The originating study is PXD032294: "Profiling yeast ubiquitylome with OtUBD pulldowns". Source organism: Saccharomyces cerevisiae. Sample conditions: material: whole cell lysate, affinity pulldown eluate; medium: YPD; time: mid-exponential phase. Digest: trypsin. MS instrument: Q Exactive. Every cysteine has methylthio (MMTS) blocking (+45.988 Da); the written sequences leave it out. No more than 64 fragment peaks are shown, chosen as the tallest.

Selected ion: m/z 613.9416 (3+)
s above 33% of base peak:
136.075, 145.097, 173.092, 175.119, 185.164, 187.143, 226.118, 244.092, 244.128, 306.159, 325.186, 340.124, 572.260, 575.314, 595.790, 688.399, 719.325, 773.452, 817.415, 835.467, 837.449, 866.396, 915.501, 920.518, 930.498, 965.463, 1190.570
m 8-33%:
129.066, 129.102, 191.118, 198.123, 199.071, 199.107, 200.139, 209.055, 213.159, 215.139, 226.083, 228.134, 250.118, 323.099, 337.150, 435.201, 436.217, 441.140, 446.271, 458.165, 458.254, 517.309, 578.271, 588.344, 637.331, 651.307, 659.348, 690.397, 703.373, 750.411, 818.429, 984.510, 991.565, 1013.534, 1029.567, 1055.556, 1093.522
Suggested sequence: ENNYEPQVFFHEMR
Probability: 99%
Formula: C82H114N22O25S
Monoisotopic mass: 1838.8046 Da
Share of listed intensity explained: 34%
Cleavages seen: 10 of 13
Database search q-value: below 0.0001
Species: Saccharomyces cerevisiae
Measured neutral mass: 1838.803 Da
Residues the ladder does not order: E1-N2, N3-E5
Fragment annotation:
866.396	y6
965.463	y7
136.075	immonium Y
595.790	y9 2+
719.325	y5
572.260	y4
1190.570	y9
340.124	b3-H2O
306.159	y2
325.186	internal-PQV
175.119	y1
244.092	b2
226.083	b2-H2O
435.201	y3
1093.522	y8
651.307	y10-H2O 2+